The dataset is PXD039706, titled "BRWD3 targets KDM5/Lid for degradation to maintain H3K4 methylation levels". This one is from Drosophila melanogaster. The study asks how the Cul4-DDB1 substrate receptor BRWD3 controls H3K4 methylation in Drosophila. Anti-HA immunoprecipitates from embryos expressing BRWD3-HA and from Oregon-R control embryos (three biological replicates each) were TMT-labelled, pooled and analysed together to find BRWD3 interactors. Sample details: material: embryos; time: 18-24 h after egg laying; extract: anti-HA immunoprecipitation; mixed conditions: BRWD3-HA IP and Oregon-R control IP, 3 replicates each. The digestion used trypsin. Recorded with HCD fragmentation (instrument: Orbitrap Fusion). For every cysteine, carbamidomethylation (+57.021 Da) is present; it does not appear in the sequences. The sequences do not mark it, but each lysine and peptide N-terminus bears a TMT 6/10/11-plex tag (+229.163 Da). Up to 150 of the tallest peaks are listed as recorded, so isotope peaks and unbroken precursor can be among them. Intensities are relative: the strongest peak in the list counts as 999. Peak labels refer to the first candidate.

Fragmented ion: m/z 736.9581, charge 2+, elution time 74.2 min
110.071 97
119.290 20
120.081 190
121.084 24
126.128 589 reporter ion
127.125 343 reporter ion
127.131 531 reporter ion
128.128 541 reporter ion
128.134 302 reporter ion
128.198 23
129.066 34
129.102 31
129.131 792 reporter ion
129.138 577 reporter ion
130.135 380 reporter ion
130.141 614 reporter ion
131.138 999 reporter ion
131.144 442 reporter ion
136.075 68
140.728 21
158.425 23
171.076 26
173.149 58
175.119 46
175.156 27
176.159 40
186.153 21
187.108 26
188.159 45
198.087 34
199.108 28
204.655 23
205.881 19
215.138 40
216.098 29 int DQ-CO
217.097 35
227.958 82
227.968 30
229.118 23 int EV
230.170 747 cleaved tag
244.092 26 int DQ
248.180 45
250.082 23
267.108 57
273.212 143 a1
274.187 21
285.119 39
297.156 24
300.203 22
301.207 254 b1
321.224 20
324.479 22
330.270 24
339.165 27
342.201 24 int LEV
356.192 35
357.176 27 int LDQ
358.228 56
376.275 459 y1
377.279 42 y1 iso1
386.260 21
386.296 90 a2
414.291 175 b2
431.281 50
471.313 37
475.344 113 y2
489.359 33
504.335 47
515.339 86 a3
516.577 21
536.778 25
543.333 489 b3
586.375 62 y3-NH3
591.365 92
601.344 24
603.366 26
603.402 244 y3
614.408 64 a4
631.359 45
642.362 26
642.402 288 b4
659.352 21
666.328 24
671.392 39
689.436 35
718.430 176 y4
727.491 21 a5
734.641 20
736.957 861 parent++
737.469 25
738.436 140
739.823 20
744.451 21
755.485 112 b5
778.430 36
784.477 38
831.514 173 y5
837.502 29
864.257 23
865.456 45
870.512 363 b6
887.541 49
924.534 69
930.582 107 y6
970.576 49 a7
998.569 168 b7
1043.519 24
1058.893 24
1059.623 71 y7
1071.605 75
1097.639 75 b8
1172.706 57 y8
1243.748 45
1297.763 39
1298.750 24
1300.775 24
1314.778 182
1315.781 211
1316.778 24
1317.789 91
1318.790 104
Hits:
1. ALEVLDQVK	99%
Modifications: only the fixed ones
Elemental formula: C61[13C]8H119N13[15N]2O19
Theoretical neutral mass: 1471.9016 Da
Mass error: +0.0 ppm
Bond coverage: 8 of 8
From protein: Chaperonin containing TCP1 subunit 6 (CCT6, Q9VXQ5)
Location: 130-138
Precursor neutral mass: 1471.902 Da
Order taken from the database: none